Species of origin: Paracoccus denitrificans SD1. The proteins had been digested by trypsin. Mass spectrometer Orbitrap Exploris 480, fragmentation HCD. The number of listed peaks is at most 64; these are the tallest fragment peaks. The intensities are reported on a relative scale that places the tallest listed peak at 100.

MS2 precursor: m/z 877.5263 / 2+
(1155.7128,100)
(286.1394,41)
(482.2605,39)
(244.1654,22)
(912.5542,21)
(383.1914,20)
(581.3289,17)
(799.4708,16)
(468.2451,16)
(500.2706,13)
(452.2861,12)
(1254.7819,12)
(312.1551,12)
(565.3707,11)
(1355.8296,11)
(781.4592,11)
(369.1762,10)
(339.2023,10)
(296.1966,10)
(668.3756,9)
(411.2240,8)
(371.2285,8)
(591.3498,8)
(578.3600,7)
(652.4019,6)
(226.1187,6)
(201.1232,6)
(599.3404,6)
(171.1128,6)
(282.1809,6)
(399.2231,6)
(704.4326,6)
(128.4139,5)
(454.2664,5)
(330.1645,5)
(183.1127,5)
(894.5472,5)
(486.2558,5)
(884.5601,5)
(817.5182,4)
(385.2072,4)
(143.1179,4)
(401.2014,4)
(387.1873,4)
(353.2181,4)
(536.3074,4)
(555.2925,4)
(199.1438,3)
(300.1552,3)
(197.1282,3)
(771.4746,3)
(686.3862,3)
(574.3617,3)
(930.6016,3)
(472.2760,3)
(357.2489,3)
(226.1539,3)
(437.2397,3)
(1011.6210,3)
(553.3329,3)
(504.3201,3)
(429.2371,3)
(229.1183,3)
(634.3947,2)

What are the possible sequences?
- VADLTVPQLLLSFIPK [0.99]

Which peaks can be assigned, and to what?
143.1179 a2
171.1128 b2
183.1127 TV-18 internal
197.1282 VP internal
201.1232 TV internal
226.1187 PQ internal
226.1539 y2-18
229.1183 DL internal
244.1654 y2
286.1394 b3
300.1552 ADL internal
312.1551 DLT-18 internal
330.1645 DLT internal
339.2023 PQL internal
357.2489 y3
371.2285 a4
399.2231 b4
401.2014 ADLT internal
429.2371 DLTV internal
452.2861 PQLL internal
472.2760 a5
482.2605 b5-18
500.2706 b5
504.3201 y4
565.3707 PQLLL internal
578.3600 y10(2+)
581.3289 b6-18
591.3498 y5
599.3404 b6
652.4019 PQLLLS internal
704.4326 y6
817.5182 y7
930.6016 y8
1155.7128 y10
1254.7819 y11
1355.8296 y12

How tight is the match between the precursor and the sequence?
The calculated value is m/z 877.5268, and the resulting error is -0.5 ppm.